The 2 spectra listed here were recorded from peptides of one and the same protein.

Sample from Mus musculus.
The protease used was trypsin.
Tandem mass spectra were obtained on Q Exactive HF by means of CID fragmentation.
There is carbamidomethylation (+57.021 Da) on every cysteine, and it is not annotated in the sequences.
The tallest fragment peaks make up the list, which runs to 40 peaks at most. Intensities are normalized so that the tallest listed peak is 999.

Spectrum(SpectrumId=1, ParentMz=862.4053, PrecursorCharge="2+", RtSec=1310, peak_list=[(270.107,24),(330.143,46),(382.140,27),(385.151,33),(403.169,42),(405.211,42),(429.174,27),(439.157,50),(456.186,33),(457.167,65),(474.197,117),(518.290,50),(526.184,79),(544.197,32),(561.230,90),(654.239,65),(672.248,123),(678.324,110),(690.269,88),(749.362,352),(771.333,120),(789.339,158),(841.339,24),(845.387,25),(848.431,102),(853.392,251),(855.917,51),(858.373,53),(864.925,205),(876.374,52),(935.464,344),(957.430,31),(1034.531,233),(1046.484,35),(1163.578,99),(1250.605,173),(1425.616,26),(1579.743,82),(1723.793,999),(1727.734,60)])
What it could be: {"GSSGNASEVSVACLTER": "very strong"}
Matched peaks: {"405.211": "y3", "518.290": "y4", "678.324": "y5", "749.362": "y6", "848.431": "y7", "935.464": "y8", "1034.531": "y9", "1163.578": "y10", "1250.605": "y11", "1579.743": "y15", "474.197": "b6", "561.230": "b7", "690.269": "b8", "789.339": "b9", "876.374": "b10", "1046.484": "b12", "385.151": "b5-H2O", "456.186": "b6-H2O", "457.167": "b6-NH3", "544.197": "b7-NH3", "771.333": "b9-H2O", "957.430": "b11-H2O", "853.392": "prec-H2O(2+)", "1723.793": "prec", "330.143": "internal-SGNA"}

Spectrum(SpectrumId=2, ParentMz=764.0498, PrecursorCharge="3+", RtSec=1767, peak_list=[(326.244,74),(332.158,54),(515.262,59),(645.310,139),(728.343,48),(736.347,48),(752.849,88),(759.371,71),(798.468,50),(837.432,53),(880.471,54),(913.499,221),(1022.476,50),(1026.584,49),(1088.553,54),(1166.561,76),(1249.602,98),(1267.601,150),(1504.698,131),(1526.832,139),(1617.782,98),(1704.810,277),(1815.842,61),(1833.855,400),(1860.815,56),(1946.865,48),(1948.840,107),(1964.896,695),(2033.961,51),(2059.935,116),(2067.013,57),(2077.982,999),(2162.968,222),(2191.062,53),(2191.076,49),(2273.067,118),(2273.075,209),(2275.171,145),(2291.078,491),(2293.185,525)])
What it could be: {"VILMESLCQQSDKLEHFGR": "very strong"}
Matched peaks: {"645.310": "y5", "1088.553": "y9", "1504.698": "y12", "752.849": "y12(2+)", "1617.782": "y13", "1704.810": "y14", "1833.855": "y15", "1964.896": "y16", "2077.982": "y17", "2191.062": "y18", "326.244": "b3", "1815.842": "y15-H2O"}

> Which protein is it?
Cytospin-A (Specc1l, Q2KN98).

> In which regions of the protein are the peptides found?
GSSGNASEVSVACLTER (384-400), VILMESLCQQSDKLEHFGR (444-462).

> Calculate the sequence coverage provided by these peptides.
36 of 1118 residues (3%).